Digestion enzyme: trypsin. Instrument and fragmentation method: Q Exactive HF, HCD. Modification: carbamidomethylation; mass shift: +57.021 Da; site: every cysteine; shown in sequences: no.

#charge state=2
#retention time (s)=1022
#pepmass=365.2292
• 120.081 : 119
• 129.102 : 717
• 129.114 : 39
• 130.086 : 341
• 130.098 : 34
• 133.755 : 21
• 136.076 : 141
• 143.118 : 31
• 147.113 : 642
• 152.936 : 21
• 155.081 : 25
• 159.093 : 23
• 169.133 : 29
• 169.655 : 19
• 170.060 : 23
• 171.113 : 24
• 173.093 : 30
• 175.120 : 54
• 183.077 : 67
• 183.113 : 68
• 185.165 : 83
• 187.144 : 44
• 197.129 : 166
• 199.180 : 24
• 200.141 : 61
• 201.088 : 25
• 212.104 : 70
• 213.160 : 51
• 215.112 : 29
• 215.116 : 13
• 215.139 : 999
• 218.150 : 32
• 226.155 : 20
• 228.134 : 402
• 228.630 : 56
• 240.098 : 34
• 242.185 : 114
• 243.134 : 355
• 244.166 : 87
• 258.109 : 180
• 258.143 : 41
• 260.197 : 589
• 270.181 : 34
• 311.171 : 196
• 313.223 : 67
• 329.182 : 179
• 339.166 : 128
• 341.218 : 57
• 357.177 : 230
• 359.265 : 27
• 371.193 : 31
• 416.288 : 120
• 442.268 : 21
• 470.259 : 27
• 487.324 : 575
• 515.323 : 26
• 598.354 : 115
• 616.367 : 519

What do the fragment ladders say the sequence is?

The precursor ion (m/z 365.2292, charge 2+) has a neutral mass of 728.444 Da.

y ladder from the C-terminus, baseline water + proton = 19.018:
y1 147.113: +128.095 = K
y2 260.197: +113.084 = L/I
y3 359.265: +99.068 = V
y4 416.288: +57.023 = G
y5 487.324: +71.036 = A
y6 616.367: +129.043 = E
Going from the last y ion to the whole peptide (MH+): 113.08 = L/I

b series, reading in from the N-terminus, initial value a proton (1.007):
b2 243.134: +242.127 = possibly E + L/I, or K + N (order not shown)
b(n) 371.193: +128.059 = possibly Q, or A + G (order not shown)
b(n) 470.259: +99.066 = V
From: last b ion; to: whole peptide (MH+ - H2O); difference: 241.18 = possibly K + L/I (order not shown)

The matched peptide is IEAGVIK, calculated mass 728.443 Da. Caveat: nothing in these steps tells L from I.

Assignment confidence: 0.99
Interpreted peaks: 129.10: y1-18, 130.09: y1-17, 147.11: y1, 173.09: internal-EA-28, 183.08: internal-EA-18, 185.17: internal-VI-28, 201.09: internal-EA, 213.16: internal-VI, 215.14: a2, 228.13: internal-AGV, 240.10: internal-EAG-18, 242.19: y2-18, 243.13: b2, 244.17: y5^2+, 258.11: internal-EAG, 260.20: y2, 270.18: internal-GVI, 341.22: internal-AGVI, 357.18: internal-EAGV, 359.27: y3, 371.19: b4, 416.29: y4, 442.27: a5, 470.26: b5, 487.32: y5, 598.35: y6-18, 616.37: y6